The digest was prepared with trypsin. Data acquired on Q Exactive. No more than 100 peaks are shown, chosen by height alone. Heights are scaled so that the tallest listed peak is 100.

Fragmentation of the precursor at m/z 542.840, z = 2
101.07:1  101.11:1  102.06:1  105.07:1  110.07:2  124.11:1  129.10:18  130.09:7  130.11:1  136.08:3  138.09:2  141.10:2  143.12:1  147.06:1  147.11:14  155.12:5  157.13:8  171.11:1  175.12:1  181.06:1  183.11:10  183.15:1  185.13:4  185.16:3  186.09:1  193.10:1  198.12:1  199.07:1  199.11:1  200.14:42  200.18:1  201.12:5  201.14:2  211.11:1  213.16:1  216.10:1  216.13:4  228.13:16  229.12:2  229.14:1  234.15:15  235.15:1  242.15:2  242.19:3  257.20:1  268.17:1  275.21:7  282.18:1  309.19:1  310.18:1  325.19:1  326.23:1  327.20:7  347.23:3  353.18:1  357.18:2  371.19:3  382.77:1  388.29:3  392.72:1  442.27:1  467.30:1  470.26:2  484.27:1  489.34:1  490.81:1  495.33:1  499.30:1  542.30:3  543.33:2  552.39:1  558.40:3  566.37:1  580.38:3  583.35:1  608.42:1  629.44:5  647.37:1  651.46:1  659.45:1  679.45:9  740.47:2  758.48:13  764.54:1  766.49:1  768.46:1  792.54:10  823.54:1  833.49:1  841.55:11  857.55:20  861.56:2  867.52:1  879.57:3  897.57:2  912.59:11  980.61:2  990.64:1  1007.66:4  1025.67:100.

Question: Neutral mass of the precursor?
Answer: 1083.665 Da, i.e. (m/z − 1.00728) × 2.

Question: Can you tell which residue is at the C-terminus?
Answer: K (lysine).

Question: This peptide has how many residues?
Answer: Residues: 10.

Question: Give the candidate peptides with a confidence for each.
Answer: NLVEAGIIKK (99%)

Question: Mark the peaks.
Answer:
  101.11 imm K
  102.06 imm E
  129.10 y1-H2O
  130.09 y1-NH3
  130.11 y1-H2O M+1
  147.11 y1
  200.14 a2
  201.14 a2 M+1
  211.11 b2-NH3
  228.13 b2
  229.14 b2 M+1
  242.15 AGI internal
  257.20 y2-H2O
  275.21 y2
  309.19 b3-H2O
  310.18 b3-NH3
  327.20 b3
  357.18 VEAG internal
  371.19 EAGI internal
  388.29 y3
  558.40 y5
  629.44 y6
  740.47 y7-H2O
  758.48 y7
  857.55 y8

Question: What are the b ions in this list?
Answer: b2 and b3.

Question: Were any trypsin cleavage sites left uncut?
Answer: The chain stayed uncut after K9, which makes 1.

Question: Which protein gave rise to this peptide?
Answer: Transcriptional regulator AzlB (azlB, O07920), residues 44 to 53.

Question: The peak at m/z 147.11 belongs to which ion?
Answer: It is y1 at m/z 147.11: the last residue (K), charge 1+.